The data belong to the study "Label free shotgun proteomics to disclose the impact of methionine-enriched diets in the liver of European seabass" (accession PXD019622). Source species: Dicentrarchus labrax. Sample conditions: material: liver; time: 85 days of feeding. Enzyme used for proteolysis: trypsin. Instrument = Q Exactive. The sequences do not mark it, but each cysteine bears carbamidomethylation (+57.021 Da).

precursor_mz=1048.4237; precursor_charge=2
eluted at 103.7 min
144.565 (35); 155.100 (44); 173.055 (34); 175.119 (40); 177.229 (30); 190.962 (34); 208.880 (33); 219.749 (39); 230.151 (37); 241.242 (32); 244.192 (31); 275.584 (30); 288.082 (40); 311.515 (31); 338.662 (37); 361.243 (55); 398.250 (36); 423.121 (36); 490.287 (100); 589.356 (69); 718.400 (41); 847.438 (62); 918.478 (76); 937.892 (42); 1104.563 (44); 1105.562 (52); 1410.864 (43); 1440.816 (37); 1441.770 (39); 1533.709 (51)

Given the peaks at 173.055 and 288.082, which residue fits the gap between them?
It works out to 115.027, which fits aspartate (D) (residue mass 115.027).

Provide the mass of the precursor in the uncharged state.
2094.833 Da [(m/z − 1.00728) × 2].

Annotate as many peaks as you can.
361.243: y3 | 490.287: y4 | 589.356: y5 | 718.400: y6 | 847.438: y7 | 918.478: y8 | 1104.563: y9 | 1533.709: y14 | 173.055: b2 | 288.082: b3 | 230.151: y2-18 | 1105.562: y9 iso1

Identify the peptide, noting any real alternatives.
DGDCDGGGEEWAEEVELTK (99%)

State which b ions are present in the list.
b2 and b3.

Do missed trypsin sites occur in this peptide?
No.

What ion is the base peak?
Peak at m/z 490.287, assigned y4: the last 4 residues (ELTK), charge 1+.

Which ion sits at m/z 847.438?
What appears at m/z 847.438 is y7, namely the last 7 residues (EEVELTK), charge 1+.